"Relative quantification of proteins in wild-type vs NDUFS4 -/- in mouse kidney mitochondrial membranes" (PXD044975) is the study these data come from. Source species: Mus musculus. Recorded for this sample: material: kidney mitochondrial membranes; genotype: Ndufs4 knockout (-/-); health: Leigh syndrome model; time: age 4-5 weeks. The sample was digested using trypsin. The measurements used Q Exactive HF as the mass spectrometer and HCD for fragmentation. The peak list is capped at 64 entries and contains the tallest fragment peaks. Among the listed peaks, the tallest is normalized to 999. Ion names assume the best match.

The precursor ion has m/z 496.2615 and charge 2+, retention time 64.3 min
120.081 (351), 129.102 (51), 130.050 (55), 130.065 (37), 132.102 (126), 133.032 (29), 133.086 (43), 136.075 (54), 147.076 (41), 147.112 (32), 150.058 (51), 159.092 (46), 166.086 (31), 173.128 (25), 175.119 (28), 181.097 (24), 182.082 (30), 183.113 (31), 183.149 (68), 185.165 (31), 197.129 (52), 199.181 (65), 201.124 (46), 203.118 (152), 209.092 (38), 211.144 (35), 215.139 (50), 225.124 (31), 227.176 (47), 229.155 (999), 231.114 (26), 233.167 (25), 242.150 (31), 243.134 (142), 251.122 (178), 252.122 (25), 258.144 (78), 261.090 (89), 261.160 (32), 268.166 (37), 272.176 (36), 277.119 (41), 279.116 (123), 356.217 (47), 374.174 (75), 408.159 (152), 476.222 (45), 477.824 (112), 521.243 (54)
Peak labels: 132.10 is y1 +L | 229.16 is y2 +P | 279.12 is b2 +FM | 408.16 is b3 +E | 521.24 is b4 +L | 211.14 is y2-H2O | 251.12 is a2 | 199.18 is internal LL-CO | 215.14 is internal EL-CO | 225.12 is internal EL-H2O | 227.18 is internal LL | 243.13 is internal EL | 261.09 is internal ME | 356.22 is internal ELL | 374.17 is internal MEL | 120.08 is immonium F
Peptide: FMELLEPL
Chance of being right: 0.98
Molecular formula: C47H74N8O13S
Calculated mass: 990.5096 Da
Precursor mass error: -1.2 ppm
Matched intensity: 63%
Cleavages seen: 5 of 7
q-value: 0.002
Protein match: Spectrin beta chain, non-erythrocytic 1 (Sptbn1, Q62261)
Protein positions: 1467-1474
Species: Mus musculus
Peptide ends: one end was not made by the enzyme